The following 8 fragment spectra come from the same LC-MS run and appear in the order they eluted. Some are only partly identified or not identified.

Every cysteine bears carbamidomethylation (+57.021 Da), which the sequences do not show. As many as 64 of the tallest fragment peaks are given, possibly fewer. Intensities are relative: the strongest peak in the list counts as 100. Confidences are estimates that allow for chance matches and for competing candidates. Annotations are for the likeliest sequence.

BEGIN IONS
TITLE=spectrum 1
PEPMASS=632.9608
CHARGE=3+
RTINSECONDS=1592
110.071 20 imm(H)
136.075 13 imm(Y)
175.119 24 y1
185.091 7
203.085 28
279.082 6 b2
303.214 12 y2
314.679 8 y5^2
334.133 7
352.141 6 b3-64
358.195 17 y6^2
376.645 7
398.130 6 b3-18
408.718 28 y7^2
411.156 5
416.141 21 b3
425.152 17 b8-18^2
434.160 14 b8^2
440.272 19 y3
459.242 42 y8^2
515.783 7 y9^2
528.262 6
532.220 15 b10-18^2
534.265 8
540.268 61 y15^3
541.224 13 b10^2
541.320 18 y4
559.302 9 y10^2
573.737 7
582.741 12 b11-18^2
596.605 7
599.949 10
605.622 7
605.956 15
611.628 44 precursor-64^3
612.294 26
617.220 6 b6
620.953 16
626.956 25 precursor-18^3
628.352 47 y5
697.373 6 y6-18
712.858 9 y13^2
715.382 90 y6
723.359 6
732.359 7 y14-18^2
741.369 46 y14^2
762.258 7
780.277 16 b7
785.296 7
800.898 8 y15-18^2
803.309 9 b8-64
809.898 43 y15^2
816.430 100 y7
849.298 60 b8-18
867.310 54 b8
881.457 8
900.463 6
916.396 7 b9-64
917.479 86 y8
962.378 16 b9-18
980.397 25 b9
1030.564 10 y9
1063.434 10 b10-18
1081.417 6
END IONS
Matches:
* M[Oxidation]MHGGSYSLTTSSTHKR (90%)
* MM[Oxidation]HGGSYSLTTSSTHKR (5%)
Precursor mass error: -0.7 ppm; Observed mass: 1895.861 Da

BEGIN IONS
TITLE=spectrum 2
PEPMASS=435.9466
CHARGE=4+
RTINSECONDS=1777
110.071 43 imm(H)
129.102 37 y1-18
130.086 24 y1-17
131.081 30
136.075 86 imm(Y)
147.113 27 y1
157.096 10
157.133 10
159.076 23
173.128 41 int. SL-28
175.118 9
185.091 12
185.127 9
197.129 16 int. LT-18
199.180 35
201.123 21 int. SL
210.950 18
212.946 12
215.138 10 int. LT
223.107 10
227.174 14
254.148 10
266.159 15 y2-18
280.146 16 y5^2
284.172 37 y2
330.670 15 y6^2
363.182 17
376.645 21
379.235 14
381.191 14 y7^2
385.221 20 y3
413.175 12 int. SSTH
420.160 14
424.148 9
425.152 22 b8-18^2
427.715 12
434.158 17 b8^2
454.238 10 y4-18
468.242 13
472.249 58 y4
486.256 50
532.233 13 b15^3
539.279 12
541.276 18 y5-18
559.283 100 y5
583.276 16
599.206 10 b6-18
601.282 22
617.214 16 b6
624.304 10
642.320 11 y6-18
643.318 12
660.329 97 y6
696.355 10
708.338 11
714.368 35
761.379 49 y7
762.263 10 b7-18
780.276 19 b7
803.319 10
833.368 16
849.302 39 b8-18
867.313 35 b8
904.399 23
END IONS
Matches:
* M[Oxidation]MHGGSYSLTTSSTHK (65%)
* MM[Oxidation]HGGSYSLTTSSTHK (35%)
Observed mass: 1739.757 Da

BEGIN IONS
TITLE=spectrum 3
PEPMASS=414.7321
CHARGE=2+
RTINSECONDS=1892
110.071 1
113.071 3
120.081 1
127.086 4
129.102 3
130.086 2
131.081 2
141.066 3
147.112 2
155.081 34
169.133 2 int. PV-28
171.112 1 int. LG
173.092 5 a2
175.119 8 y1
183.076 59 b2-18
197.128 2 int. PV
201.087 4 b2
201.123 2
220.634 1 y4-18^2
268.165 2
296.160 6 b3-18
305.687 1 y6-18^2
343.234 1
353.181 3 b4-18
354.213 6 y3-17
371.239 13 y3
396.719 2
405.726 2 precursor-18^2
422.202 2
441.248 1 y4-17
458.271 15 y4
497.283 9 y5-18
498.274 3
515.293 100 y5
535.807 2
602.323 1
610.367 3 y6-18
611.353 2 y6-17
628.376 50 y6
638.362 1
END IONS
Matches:
* [Acetyl]-SALGSPVR (99%)
Precursor mass error: -0.6 ppm; Observed mass: 827.450 Da

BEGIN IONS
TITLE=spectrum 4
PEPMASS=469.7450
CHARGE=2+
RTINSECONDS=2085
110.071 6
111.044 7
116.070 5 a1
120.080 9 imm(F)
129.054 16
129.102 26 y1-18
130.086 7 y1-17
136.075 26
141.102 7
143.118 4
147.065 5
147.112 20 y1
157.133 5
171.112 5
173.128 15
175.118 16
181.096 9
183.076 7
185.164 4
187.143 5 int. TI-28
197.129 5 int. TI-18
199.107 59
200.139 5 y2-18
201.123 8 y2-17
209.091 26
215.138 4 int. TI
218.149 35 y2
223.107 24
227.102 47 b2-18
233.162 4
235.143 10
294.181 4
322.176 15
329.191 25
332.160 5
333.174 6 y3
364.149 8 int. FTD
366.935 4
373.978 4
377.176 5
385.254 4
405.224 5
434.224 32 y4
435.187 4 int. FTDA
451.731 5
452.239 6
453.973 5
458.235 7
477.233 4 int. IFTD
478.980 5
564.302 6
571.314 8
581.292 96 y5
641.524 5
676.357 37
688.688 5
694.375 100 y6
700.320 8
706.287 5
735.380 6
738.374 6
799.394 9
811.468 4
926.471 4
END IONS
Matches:
* [Acetyl]-TTIFTDAK (99%)
Precursor mass error: -0.2 ppm; Observed mass: 937.475 Da

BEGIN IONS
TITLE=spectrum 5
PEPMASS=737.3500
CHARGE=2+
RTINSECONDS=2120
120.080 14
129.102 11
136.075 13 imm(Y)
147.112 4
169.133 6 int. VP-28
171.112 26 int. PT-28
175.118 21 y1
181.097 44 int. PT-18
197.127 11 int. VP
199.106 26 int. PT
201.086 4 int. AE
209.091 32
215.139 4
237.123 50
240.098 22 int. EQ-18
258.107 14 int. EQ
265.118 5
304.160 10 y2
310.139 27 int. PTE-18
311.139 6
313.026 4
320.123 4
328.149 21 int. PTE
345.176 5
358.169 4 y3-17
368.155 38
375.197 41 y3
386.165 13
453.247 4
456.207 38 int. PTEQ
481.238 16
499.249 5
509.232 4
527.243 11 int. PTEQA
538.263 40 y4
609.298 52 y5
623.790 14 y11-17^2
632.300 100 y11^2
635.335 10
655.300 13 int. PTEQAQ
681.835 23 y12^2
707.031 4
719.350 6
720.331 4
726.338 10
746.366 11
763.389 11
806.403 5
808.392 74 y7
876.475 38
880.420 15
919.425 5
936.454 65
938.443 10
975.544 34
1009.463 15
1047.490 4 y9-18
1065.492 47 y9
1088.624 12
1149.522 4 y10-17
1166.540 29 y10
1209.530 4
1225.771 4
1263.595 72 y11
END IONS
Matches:
* [Gln->pyro-Glu]-QVPTEQAQAYAER (99%)
Precursor mass error: -2.8 ppm; Observed mass: 1472.685 Da

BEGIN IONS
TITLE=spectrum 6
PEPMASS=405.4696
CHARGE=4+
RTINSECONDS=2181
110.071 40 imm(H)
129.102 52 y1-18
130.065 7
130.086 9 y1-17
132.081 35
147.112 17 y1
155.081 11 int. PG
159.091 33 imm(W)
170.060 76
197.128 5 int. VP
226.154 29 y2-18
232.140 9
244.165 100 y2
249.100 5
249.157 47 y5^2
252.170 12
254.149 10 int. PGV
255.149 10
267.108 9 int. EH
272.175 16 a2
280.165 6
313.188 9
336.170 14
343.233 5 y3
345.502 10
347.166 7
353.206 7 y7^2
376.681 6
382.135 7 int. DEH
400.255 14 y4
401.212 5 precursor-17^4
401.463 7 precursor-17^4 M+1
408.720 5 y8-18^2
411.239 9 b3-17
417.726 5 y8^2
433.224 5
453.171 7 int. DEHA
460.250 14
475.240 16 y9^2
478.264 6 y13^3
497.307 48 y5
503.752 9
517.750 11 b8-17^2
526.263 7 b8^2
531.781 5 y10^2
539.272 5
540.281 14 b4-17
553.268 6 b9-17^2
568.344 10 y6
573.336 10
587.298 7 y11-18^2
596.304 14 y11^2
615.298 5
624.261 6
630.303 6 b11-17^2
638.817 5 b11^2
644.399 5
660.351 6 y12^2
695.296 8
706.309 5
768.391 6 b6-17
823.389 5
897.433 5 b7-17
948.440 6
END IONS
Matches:
* WIKEIDEHAPGVPK (99%)
Precursor mass error: -1.4 ppm; Observed mass: 1617.849 Da

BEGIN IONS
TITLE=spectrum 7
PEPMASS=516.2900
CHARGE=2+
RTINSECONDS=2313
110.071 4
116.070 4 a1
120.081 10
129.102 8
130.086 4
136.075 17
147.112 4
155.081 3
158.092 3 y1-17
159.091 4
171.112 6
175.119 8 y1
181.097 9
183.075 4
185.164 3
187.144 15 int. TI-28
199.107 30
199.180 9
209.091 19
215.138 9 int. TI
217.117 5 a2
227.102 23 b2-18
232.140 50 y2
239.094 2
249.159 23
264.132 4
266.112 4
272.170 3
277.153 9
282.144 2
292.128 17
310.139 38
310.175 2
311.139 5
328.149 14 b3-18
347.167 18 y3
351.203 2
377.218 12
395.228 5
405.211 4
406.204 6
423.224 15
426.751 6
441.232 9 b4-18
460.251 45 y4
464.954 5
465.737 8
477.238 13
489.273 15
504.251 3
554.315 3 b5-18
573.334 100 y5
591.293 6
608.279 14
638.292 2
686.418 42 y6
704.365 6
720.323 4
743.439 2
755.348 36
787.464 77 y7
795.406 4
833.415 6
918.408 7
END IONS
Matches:
* [Acetyl]-TTTILLDGR (99%)
Precursor mass error: -0.4 ppm; Observed mass: 1030.565 Da

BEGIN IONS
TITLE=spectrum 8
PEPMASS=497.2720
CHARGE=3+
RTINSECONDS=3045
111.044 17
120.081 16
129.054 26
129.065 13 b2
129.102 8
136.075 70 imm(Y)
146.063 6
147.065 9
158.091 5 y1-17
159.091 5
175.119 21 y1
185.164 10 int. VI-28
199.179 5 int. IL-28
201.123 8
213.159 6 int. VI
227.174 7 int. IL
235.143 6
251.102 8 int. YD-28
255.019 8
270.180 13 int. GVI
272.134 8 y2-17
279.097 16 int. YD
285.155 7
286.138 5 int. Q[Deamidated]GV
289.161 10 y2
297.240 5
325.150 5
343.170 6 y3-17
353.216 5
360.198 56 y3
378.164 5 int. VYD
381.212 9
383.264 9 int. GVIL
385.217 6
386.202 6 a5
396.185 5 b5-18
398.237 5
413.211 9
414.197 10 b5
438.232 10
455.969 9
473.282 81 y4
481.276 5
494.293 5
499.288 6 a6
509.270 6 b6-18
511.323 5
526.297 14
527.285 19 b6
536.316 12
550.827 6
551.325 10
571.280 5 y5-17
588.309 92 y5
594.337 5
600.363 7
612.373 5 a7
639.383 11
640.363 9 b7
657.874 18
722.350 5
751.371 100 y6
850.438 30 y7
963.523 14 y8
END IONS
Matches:
* GAQ[Deamidated]GVILVYDIANR (95%)
Precursor mass error: +0.4 ppm; Observed mass: 1488.794 Da

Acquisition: Organism of origin: Homo sapiens. Digestion: trypsin. Acquired with HCD fragmentation.